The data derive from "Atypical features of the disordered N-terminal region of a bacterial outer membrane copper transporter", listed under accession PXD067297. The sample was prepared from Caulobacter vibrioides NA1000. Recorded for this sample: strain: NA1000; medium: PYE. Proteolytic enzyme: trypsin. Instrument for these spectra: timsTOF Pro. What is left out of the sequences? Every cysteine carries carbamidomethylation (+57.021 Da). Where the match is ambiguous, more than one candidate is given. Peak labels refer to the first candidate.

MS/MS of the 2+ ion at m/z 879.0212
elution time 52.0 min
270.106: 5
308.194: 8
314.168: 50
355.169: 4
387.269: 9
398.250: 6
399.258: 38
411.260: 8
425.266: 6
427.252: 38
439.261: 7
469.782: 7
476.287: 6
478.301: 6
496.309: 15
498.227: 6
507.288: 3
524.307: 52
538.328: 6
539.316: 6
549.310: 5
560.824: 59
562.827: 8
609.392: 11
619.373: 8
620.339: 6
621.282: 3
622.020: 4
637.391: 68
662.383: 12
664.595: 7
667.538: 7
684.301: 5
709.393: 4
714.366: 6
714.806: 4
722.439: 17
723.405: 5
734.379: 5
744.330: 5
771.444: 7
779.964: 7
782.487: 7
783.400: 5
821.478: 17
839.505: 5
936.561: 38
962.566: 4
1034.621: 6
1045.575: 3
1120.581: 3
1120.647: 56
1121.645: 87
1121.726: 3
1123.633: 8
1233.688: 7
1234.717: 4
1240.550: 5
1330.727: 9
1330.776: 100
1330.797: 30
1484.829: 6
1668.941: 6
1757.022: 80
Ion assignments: y3 (387.269), y7 (782.487), y8 (839.505), y9 (936.561), y11 (1120.647), y11 2+ (560.824), y13 (1330.776), y14 2+ (722.439), y15 2+ (779.964), b3 (314.168), b4 (427.252), b5 (524.307), b6 (637.391), b8 (821.478), y15-NH3 2+ (771.444), b6-H2O (619.373), a4 (399.258), a5 (496.309), a6 (609.392), prec (1757.022), internal-PLP (308.194)
Best match: VVDLPLPSPGPGQILVR
Match confidence: firm
Other candidates: -
PTMs: none
Monoisotopic mass: 1756.0247 Da
Precursor mass error: +1.8 ppm
Intensity explained: 66%
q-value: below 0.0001
Precursor neutral mass: 1756.028 Da
Order not shown by the fragments: P7-S8, P11-I14, L15-R17